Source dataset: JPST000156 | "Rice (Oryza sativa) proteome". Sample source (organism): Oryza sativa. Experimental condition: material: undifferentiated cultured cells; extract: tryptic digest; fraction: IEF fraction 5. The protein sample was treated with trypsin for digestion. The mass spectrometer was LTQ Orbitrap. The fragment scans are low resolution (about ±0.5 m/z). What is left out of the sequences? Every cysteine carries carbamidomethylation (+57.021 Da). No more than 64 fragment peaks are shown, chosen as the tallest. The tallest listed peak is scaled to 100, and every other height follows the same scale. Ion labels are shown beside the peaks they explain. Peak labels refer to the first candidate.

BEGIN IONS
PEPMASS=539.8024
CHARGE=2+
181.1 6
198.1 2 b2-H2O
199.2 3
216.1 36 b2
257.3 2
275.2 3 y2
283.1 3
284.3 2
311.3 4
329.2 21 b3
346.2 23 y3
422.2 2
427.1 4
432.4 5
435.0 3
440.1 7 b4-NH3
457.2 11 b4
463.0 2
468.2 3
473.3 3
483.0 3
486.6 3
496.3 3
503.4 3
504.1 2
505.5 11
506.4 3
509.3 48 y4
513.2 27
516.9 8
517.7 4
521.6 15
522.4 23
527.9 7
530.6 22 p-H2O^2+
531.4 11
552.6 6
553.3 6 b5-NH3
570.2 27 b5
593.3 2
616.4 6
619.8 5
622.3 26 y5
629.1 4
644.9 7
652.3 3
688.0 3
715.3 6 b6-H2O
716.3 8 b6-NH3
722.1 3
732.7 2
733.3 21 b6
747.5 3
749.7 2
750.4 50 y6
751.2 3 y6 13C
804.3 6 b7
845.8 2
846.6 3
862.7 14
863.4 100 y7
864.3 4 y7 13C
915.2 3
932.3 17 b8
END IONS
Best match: SQLQIYAQK
Reliability: 0.99
Modified residues: none
Molecular formula: C48H79N13O15
Theoretical neutral mass: 1077.5819 Da
Error: +7.8 ppm
Intensity explained: 66%
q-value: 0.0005